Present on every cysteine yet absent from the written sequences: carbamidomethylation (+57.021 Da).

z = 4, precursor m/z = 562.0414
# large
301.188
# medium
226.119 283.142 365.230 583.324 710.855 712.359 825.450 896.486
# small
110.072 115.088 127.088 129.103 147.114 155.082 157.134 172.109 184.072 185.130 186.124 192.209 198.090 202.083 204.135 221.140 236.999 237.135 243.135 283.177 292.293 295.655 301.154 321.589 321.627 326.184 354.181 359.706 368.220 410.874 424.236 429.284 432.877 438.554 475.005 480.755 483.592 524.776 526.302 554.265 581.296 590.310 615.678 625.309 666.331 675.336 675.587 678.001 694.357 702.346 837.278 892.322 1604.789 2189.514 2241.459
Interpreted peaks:
y1	147.114
y2	204.135
y3	301.188
y5	526.302
y6	583.324
y7	712.359
y8	825.450
y9	896.486
b3	365.230
b8++	359.706
b11++	480.755
b13++	581.296
b15++	675.336
b16++	710.855
y1-H2O	129.103
y2-H2O	186.124
y3-H2O	283.177
y7-H2O	694.357
b15-H2O++	666.331
b16-NH3++	702.346
internal PG-CO	127.088
internal PG	155.082
internal AL-CO	157.134
internal SN-H2O	184.072
internal AL	185.130
internal SN	202.083
internal PQ	226.119
internal VH	237.135
internal LE	243.135
internal GPQ	283.142
internal PGAGA	354.181
H immonium	110.072
Candidate peptides:
1. KVHPGAGAQGGSNSTALEGPQPGK (confidence 0.99)
Chemical formula: C94H153N31O33 | Calculated mass: 2244.1247 Da | Cleavages seen: 12 of 23 | Organism: Homo sapiens

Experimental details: Biological source: Homo sapiens. Digestion protease: trypsin. These are HCD spectra.